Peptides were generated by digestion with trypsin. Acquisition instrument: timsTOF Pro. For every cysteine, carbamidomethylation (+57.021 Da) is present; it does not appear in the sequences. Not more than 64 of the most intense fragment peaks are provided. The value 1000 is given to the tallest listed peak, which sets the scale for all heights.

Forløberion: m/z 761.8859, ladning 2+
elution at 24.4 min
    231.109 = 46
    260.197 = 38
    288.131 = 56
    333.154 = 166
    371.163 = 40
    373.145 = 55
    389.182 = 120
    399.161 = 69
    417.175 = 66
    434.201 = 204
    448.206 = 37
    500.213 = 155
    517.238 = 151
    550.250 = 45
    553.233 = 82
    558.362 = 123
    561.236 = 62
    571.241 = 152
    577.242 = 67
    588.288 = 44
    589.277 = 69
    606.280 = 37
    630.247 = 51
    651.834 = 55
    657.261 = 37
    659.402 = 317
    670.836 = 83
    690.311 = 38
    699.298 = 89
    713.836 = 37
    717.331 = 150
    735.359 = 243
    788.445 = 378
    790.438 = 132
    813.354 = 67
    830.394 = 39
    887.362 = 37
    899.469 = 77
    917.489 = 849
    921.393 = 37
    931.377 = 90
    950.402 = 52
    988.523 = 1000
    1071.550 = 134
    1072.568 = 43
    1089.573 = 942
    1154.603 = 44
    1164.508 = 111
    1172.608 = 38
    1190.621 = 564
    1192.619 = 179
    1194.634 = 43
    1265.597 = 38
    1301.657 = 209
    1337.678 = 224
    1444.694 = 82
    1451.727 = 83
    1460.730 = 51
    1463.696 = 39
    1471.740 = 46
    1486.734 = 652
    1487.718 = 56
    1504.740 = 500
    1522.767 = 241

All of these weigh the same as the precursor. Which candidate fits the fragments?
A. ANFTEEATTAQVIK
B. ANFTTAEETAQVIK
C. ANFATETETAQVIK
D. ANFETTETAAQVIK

Option B. Count of matched b and y ions: 10 for A, 14 for B, 9 for C and 7 for D.

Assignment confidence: 99%
Fragment ions: 260.197: y2 | 333.154: b3 | 417.175: b4-NH3 | 434.201: b4 | 517.238: b5-H2O | 558.362: y5 | 606.280: b6 | 659.402: y6 | 788.445: y7 | 899.469: y8-H2O | 917.489: y8 | 988.523: y9 | 1071.550: y10-H2O | 1089.573: y10 | 1164.508: b11 | 1172.608: y11-H2O | 1190.621: y11 | 1337.678: y12 | 1451.727: y13 | 1522.767: precursor